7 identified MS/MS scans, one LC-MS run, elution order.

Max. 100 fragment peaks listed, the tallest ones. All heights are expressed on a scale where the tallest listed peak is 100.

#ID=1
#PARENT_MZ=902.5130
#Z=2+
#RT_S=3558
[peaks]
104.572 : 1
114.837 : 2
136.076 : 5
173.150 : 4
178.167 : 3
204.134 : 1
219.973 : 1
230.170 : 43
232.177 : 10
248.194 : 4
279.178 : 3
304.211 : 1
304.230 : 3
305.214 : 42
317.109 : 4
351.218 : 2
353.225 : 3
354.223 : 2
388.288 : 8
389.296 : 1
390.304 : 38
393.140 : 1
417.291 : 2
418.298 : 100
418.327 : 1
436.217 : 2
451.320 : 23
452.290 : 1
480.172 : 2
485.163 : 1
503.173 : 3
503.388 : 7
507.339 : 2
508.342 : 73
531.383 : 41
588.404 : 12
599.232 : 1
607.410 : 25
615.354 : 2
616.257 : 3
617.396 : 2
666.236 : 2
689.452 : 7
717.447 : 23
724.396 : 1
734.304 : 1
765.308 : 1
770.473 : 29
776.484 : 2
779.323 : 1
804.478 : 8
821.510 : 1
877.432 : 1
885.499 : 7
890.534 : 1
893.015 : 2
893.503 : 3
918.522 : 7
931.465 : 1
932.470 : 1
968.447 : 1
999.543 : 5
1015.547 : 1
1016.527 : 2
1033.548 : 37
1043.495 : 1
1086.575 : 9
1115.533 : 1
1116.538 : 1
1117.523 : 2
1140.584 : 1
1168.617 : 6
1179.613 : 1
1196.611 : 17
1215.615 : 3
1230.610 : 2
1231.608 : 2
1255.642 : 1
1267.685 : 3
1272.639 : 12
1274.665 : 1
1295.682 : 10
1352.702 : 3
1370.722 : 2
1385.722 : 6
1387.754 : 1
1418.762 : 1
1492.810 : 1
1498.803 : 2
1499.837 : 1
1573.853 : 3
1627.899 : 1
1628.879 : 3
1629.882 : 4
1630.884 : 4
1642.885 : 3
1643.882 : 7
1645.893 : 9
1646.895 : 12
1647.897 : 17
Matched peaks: 451.32: y(1); 508.34: y(2); 607.41: y(3); 770.47: y(4); 885.50: y(5); 999.54: y(6); 1086.58: y(7); 1215.62: y(8); 1272.64: y(9); 1385.72: y(10); 418.30: b(1); 531.38: b(2); 588.40: b(3); 717.45: b(4); 804.48: b(5); 918.52: b(6); 1033.55: b(7); 1196.61: b(8); 1295.68: b(9); 1352.70: b(10); 1015.55: b(7)-H2O; 1016.53: b(7)-NH3; 390.30: a(1); 503.39: a(2); 689.45: a(4); 776.48: a(5); 1168.62: a(8); 1267.69: a(9); 893.50: parent-NH3²⁺; 317.11: internal SND; 393.14: internal NDY; 480.17: internal SNDY; 136.08: immonium Y; 305.21: tag ion
What it could be:
1. (+304.21)-LIGESNDYVGK(+304.21) as its M+1 isotope (0.99)
Bonds covered: 10 of 10 | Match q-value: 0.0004 | Neutral mass: 1803.011 Da (M+1 peak)

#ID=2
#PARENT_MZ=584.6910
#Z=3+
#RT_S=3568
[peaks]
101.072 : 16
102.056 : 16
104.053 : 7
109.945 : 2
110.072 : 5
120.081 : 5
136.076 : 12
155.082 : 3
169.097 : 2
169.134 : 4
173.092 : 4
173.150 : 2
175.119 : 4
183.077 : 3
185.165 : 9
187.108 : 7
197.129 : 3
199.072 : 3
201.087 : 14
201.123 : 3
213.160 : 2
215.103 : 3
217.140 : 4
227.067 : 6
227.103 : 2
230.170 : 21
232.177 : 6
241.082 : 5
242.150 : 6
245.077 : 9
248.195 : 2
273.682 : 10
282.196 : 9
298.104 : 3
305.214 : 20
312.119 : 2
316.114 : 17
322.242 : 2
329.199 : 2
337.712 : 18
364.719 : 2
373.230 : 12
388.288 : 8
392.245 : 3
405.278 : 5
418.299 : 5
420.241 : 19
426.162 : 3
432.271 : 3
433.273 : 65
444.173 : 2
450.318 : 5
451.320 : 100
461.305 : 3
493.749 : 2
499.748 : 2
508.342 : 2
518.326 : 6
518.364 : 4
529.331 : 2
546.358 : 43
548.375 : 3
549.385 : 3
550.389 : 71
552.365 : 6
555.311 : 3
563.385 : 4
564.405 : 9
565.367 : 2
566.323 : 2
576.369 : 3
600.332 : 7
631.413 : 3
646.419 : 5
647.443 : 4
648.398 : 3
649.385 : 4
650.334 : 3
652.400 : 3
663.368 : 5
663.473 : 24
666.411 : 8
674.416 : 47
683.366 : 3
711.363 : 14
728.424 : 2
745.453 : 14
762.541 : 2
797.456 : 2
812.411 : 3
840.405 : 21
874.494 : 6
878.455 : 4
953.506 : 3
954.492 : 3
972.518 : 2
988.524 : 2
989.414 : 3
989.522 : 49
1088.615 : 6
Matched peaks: 451.32: y(1); 550.39: y(2); 663.47: y(3); 762.54: y(4); 433.27: b(1); 546.36: b(2); 674.42: b(3); 745.45: b(4); 874.49: b(5); 989.52: b(6); 529.33: b(2)-NH3; 728.42: b(4)-NH3; 405.28: a(1); 518.36: a(2); 646.42: a(3); 173.09: internal AE-CO; 183.08: internal AE-H2O; 185.17: internal VI-CO; 187.11: internal DV-CO; 201.09: internal AE; 213.16: internal VI; 215.10: internal DV; 227.07: internal ED-H2O; 242.15: internal LQ; 245.08: internal ED; 298.10: internal AED-H2O; 316.11: internal AED; 444.17: internal QAED; 101.07: immonium Q; 102.06: immonium E; 305.21: tag ion
What it could be:
1. (+304.21)-QLQAEDVIVK(+304.21) as its M+1 isotope (0.99)
Bonds covered: 9 of 9 | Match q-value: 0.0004 | Neutral mass: 1751.051 Da (M+1 peak)

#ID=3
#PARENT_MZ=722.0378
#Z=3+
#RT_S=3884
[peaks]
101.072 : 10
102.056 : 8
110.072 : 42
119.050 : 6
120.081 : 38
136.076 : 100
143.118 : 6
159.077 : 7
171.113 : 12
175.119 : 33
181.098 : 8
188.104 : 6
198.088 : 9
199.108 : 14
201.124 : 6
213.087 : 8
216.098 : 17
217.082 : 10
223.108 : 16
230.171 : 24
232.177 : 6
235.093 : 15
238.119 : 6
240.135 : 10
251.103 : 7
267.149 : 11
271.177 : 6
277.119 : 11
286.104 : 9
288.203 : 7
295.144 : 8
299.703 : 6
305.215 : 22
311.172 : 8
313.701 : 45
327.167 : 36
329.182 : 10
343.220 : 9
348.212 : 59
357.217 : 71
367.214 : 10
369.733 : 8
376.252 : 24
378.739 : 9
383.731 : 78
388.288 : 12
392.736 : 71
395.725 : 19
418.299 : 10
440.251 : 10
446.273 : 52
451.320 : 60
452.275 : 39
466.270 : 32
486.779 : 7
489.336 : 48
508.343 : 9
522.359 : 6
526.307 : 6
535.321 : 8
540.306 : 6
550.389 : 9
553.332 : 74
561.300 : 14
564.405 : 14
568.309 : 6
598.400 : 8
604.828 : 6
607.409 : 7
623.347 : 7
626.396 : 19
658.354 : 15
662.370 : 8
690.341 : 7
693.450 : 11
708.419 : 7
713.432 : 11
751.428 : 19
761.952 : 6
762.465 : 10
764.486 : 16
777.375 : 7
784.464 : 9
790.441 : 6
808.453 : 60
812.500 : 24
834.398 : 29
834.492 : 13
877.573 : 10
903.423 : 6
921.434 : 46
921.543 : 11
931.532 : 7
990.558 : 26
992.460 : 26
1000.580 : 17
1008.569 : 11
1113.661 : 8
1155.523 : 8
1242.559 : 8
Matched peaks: 175.12: y(1); 288.20: y(2); 446.27: y(4); 561.30: y(5); 690.34: y(6); 777.38: y(7); 834.40: y(8); 921.43: y(9); 992.46: y(10); 1155.52: y(11); 1242.56: y(12); 553.33: b(2); 751.43: b(4); 808.45: b(5); 921.54: b(6); 1008.57: b(7); 271.18: y(2)-NH3; 903.42: y(9)-H2O; 535.32: b(2)-H2O; 790.44: b(5)-H2O; 990.56: b(7)-H2O; 198.09: internal ASG-H2O; 216.10: internal ASG; 102.06: immonium E; 120.08: immonium F; 136.08: immonium Y; 305.22: tag ion
What it could be:
1. (+304.21)-FTPTGLSYASGSEDGTIR as its M+1 isotope (0.99)
Bonds covered: 14 of 17 | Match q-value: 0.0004 | Neutral mass: 2163.092 Da (M+1 peak)

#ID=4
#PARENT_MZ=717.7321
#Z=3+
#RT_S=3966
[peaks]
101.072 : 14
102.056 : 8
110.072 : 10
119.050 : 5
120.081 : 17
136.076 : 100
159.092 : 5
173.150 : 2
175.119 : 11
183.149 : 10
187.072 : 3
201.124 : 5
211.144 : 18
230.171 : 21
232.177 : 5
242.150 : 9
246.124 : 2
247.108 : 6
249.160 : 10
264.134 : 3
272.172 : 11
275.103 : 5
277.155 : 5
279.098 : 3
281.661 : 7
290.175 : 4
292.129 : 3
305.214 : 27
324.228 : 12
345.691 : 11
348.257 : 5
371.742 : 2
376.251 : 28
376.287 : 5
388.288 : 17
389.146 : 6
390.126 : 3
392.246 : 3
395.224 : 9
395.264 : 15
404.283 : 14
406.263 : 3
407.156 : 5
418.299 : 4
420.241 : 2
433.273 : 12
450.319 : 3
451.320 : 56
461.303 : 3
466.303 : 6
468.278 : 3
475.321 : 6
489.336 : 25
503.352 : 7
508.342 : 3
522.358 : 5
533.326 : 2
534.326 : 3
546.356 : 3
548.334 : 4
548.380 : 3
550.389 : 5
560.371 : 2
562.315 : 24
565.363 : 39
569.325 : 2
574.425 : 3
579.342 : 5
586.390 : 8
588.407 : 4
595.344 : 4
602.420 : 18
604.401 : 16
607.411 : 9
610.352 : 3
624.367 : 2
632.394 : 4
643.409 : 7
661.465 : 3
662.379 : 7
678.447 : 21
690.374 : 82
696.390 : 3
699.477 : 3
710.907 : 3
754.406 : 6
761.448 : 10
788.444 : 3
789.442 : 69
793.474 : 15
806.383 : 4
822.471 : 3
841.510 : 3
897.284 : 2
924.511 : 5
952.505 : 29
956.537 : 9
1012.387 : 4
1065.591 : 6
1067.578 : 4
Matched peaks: 451.32: y(1); 565.36: y(2); 678.45: y(3); 793.47: y(4); 956.54: y(5); 376.25: b(1); 433.27: b(2); 562.32: b(3); 690.37: b(4); 789.44: b(5); 952.51: b(6); 1065.59: b(7); 548.33: y(2)-NH3; 1067.58: y(6)-NH3; 348.26: a(1); 534.33: a(3); 662.38: a(4); 761.45: a(5); 924.51: a(6); 187.07: internal GE; 242.15: internal IQ; 249.16: internal YI-CO; 264.13: internal QY-CO; 277.16: internal YI; 279.10: internal YD; 292.13: internal QY; 407.16: internal QYD; 101.07: immonium Q; 102.06: immonium E; 136.08: immonium Y; 305.21: tag ion
What it could be:
1. (+304.21)-AGEQVYIQYDLNK(+304.21) as its M+2 isotope (0.98)
Bonds covered: 12 of 12 | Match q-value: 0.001 | Neutral mass: 2150.174 Da (M+2 peak)

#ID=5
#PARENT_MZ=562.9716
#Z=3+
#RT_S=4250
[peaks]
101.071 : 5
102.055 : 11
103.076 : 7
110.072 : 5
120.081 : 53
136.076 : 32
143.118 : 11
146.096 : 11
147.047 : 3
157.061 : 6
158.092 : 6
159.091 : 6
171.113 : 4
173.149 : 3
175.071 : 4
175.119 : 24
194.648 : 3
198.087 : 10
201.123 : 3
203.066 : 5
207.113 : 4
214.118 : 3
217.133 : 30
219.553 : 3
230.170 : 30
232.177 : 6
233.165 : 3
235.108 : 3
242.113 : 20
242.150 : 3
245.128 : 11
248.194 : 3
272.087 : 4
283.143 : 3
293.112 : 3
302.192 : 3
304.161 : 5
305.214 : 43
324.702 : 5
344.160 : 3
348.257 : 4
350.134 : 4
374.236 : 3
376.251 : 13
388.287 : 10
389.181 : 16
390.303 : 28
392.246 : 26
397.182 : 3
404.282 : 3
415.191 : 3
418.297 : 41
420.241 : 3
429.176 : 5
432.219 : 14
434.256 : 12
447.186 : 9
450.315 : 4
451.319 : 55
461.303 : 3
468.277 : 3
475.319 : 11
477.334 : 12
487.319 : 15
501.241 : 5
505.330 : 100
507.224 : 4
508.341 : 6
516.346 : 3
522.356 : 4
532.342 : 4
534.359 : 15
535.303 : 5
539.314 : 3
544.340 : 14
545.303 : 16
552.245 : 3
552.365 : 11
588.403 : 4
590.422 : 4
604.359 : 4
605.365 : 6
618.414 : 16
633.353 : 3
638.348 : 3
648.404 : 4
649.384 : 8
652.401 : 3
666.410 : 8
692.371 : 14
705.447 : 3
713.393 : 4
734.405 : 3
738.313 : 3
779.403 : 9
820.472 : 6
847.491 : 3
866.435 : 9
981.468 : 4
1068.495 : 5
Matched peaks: 175.12: y(1); 304.16: y(2); 432.22: y(3); 545.30: y(4); 692.37: y(5); 779.40: y(6); 866.44: y(7); 981.47: y(8); 1068.50: y(9); 392.25: b(1); 505.33: b(2); 618.41: b(3); 705.45: b(4); 820.47: b(5); 158.09: y(1)-NH3; 415.19: y(3)-NH3; 487.32: b(2)-H2O; 477.33: a(2); 590.42: a(3); 101.07: immonium Q; 102.06: immonium E; 120.08: immonium F; 305.21: tag ion
What it could be:
1. (+304.21)-SLLSDSSFIQER as its M+1 isotope (0.99)
Bonds covered: 11 of 11 | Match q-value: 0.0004 | Neutral mass: 1685.893 Da (M+1 peak)

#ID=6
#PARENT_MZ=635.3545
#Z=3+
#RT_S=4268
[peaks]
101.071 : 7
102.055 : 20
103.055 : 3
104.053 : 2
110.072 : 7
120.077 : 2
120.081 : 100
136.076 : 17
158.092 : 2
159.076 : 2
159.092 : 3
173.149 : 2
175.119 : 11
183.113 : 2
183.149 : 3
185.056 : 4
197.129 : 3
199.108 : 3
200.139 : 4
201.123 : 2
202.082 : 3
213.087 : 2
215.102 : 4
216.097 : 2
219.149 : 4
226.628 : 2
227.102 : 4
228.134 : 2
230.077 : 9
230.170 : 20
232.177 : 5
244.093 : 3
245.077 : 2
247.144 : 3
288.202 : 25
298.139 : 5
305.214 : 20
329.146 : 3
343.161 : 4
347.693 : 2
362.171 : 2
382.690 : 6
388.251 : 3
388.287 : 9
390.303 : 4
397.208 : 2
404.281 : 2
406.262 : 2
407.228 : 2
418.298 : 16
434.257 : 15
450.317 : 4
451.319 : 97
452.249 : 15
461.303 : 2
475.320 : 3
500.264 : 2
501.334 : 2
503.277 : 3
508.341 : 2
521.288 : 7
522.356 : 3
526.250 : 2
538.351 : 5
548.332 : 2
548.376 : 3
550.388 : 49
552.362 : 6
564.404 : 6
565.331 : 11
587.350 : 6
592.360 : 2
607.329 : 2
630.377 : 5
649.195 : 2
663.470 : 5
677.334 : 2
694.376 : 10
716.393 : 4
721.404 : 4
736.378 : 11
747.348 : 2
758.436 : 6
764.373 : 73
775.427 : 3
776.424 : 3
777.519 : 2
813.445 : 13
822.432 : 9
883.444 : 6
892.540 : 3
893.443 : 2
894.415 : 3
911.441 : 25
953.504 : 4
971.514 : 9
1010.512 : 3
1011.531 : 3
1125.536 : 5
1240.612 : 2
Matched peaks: 451.32: y(1); 550.39: y(2); 663.47: y(3); 777.52: y(4); 892.54: y(5); 434.26: b(1); 521.29: b(2); 764.37: b(4); 911.44: b(5); 1010.51: b(6); 1125.54: b(7); 503.28: b(2)-H2O; 747.35: b(4)-NH3; 894.42: b(5)-NH3; 406.26: a(1); 736.38: a(4); 883.44: a(5); 200.14: internal NL-CO; 202.08: internal SN; 215.10: internal VD; 216.10: internal NE-CO; 219.15: internal FV-CO; 228.13: internal NL; 230.08: internal DN; 244.09: internal NE; 247.14: internal FV; 329.15: internal VDN; 343.16: internal DNL; 362.17: internal FVD; 102.06: immonium E; 120.08: immonium F; 305.21: tag ion
What it could be:
1. (+304.21)-ESNEFVDNLVK(+304.21) as its M+2 isotope (0.99)
Bonds covered: 9 of 10 | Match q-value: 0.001 | Neutral mass: 1903.042 Da (M+2 peak)

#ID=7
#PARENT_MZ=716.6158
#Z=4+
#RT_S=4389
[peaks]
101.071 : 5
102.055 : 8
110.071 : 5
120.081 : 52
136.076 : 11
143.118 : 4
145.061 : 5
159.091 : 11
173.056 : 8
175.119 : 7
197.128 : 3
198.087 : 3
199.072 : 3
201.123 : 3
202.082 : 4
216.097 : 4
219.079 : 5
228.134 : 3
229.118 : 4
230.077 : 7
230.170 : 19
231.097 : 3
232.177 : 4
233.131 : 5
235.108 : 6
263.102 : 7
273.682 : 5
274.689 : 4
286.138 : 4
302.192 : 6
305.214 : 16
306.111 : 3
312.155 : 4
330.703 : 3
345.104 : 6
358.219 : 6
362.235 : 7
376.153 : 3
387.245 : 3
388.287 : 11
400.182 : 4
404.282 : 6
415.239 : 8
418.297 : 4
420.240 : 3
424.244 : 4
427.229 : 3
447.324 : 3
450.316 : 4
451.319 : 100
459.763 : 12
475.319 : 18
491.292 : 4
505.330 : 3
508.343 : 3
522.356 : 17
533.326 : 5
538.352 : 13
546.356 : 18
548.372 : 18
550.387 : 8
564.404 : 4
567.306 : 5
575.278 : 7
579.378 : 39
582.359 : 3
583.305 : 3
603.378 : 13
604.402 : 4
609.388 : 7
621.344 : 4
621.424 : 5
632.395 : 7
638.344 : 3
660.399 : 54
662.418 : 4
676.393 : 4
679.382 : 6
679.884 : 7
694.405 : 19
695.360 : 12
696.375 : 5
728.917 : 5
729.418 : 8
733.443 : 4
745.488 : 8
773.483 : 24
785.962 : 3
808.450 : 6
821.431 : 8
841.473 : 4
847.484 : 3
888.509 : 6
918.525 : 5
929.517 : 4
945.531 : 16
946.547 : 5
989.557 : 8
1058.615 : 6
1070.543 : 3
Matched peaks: 451.32: y(1); 522.36: y(2); 579.38: y(3); 694.41: y(4); 841.47: y(5); 1070.54: y(8); 362.24: b(1); 475.32: b(2); 546.36: b(3); 603.38: b(4); 660.40: b(5); 773.48: b(6); 888.51: b(7); 945.53: b(8); 1058.62: b(9); 505.33: y(2)-NH3; 676.39: y(4)-H2O; 447.32: a(2); 745.49: a(6); 145.06: internal N(+0.98)G-CO; 173.06: internal N(+0.98)G; 201.12: internal LN(+0.98)-CO; 202.08: internal NS; 219.08: internal AM(+15.99); 228.13: internal LN; 229.12: internal LN(+0.98); 230.08: internal DGG; 235.11: internal DF-CO; 263.10: internal DF; 286.14: internal GLN(+0.98); 306.11: internal SAM(+15.99); 345.10: internal DGGD; 376.15: internal M(+15.99)ID; 400.18: internal N(+0.98)GLN; 120.08: immonium F; 305.21: tag ion
What it could be:
1. (+304.21)-GLAGGLN(+0.98)GLNSSAM(+15.99)IDGGDFDGAK(+304.21) as its M+1 isotope (0.90)
Bonds covered: 15 of 23 | Neutral mass: 2862.434 Da (M+1 peak)

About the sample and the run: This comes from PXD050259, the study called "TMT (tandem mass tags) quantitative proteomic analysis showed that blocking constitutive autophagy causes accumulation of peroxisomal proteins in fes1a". The sample was taken from Arabidopsis thaliana. Sample details: material: seedlings; medium: MS solid medium. Proteins were subjected to digestion with trypsin. Mass spectrometer Q Exactive HF, fragmentation HCD.